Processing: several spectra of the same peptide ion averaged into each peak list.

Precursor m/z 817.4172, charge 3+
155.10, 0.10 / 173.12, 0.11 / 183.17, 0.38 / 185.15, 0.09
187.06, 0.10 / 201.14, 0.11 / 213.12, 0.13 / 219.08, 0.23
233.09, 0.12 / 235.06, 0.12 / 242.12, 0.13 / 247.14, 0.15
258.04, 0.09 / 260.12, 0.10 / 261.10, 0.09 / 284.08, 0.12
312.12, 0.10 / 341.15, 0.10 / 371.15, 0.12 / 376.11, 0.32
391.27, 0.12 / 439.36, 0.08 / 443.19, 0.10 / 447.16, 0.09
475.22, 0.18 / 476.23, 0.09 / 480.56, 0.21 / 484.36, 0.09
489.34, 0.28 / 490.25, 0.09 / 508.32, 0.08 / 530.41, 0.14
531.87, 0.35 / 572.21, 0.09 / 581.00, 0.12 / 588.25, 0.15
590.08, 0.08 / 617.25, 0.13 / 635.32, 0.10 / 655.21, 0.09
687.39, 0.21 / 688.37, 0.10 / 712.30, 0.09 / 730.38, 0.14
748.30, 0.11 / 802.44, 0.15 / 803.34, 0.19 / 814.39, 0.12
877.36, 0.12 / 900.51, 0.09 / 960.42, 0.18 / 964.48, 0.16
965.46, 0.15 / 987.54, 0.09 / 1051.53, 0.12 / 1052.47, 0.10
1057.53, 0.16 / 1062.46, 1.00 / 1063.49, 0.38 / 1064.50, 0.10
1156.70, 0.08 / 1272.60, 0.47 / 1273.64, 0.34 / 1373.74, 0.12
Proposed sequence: M(+15.99)VEGTTIETVTPIPYDVVNDLK - 99%
Mods: oxidation on M1
Elemental formula: C108H176N24O38S
Calculated mass: 2449.2298 Da
Residues the ladder does not order: M1-V2, G4-T6, T9-V10, P12-I13, N19-D20, L21-K22
Fragment ions:
  260.12 y2+
  489.34 y4+
  588.25 y5+
  687.39 y6+
  802.44 y7+
  965.46 y8+
  1062.46 y9+
  531.87 y9++
  1272.60 y11+
  1373.74 y12+
  247.14 b2+
  376.11 b3+
  635.32 b6+
  748.30 b7+
  877.36 b8+
  590.08 b11++
  242.12 y2-H2O+
  617.25 b6-H2O+
  730.38 b7-H2O+
  960.42 b9-H2O+
  219.08 a2+
  490.25 y4+ isotope
  688.37 y6+ isotope
  1063.49 y9+ isotope
  1273.64 y11+ isotope

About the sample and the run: Derived from Zea mays. Fragmentation method: HCD. Fragment tolerance: 0.5 m/z.